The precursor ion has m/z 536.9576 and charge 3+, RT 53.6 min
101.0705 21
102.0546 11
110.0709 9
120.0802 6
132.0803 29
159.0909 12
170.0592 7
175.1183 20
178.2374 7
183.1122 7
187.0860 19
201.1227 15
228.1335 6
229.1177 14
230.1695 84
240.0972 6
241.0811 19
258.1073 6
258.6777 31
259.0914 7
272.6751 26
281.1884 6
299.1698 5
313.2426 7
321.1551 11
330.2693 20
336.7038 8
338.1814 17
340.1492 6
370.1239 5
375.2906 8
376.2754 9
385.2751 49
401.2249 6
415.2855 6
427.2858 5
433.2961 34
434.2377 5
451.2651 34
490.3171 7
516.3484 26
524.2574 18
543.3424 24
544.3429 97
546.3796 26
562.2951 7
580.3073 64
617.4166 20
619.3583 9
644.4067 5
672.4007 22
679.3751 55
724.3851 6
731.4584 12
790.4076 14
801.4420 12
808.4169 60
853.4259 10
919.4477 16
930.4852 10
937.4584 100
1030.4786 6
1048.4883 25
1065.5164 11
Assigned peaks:
  101.0705 imm. Q
  102.0546 imm. E
  159.0909 imm. W
  175.1183 y1
  201.1227 int EV-CO
  229.1177 int EV
  230.1695 intact tag
  240.0972 int QE-H2O
  241.0811 int EE-H2O
  258.1073 int QE
  259.0914 int EE
  272.6751 b2++
  321.1551 y2-NH3
  330.2693 a1
  336.7038 b3++
  338.1814 y2
  401.2249 b4++
  434.2377 y3-NH3
  451.2651 y3
  516.3484 a2
  524.2574 y8-H2O++
  544.3429 b2
  562.2951 y4-H2O
  580.3073 y4
  644.4067 a3
  672.4007 b3
  679.3751 y5
  790.4076 y6-H2O
  801.4420 b4
  808.4169 y6
  919.4477 y7-H2O
  930.4852 b5
  937.4584 y7
  1048.4883 y8-NH3
  1065.5164 y8
Interpretation: K(+229.16)WQEEVELYR
Match probability: 0.98
Modifications: a TMT 6/10/11-plex tag on K1 | Calculated monoisotopic mass: 1607.8510 Da | Precursor error: -0.0 ppm | Share of listed intensity explained: 70% | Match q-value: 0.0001 | From protein: Apolipoprotein A-I (APOA1, A0ABI7YH13) | Residues: 180-189 | Taxon: Felis catus | Observed mass: 1607.851 Da

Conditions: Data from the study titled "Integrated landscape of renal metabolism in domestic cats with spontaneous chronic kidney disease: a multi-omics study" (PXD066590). Derived from Felis catus. Sample details: material: kidney cortex. The peptides result from digestion with trypsin. Acquired on Orbitrap Fusion Lumos.